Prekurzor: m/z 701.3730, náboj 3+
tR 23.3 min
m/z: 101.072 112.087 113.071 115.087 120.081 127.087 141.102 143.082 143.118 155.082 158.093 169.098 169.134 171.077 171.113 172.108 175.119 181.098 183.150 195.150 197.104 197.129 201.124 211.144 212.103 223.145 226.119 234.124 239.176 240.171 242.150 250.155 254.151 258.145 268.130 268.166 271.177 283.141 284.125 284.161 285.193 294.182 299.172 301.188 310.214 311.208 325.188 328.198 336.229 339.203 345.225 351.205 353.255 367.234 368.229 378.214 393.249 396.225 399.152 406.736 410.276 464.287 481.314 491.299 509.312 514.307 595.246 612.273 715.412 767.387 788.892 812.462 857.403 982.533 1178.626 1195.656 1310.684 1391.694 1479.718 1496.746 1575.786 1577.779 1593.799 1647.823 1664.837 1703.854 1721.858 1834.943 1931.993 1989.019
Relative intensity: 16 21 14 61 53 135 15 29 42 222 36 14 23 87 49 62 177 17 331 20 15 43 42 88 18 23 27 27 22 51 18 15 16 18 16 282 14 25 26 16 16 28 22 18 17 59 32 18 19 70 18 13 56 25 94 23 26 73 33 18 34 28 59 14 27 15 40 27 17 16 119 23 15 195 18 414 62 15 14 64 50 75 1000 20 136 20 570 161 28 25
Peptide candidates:
  LGPLGAPGEDGRP[Oxidation]GPP[Oxidation]GSIGIR, probability 0.75
  something unlisted, probability 0.25
Measured neutral mass: 2101.097 Da
Peak annotations:
175.119	y1
345.225	y3
715.412	y7
812.462	y8
406.736	y8^2+
982.533	y10
1195.656	y12
1310.684	y13
1496.746	y15
1593.799	y16
1664.837	y17
1721.858	y18
1834.943	y19
1931.993	y20
1989.019	y21
171.113	b2
268.166	b3
509.312	b6
158.093	y1-NH3
271.177	y2-NH3
328.198	y3-NH3
1178.626	y12-NH3
1479.718	y15-NH3
1575.786	y16-H2O
788.892	y16-NH3^2+
1647.823	y17-NH3
1703.854	y18-H2O
250.155	b3-H2O
491.299	b6-H2O
143.118	a2
240.171	a3
481.314	a6
127.087	int GP-CO
141.102	int AP-CO
143.082	int P[Oxidation]G-CO
155.082	int GP
169.098	int AP
171.077	int P[Oxidation]G
183.150	int PL-CO
201.124	int SI
211.144	int PL
226.119	int GAP
242.150	int LGA
258.145	int GSI
268.130	int P[Oxidation]GP
283.141	int GAPG
284.125	int PGE
325.188	int GPLG
339.203	int PLGA
399.152	int PGED
612.273	int PGEDGR
112.087	R-NH3 immonium

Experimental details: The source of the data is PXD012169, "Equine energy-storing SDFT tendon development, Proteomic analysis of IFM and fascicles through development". Sample: Equus caballus. The digestion used trypsin. Data acquired on Q Exactive.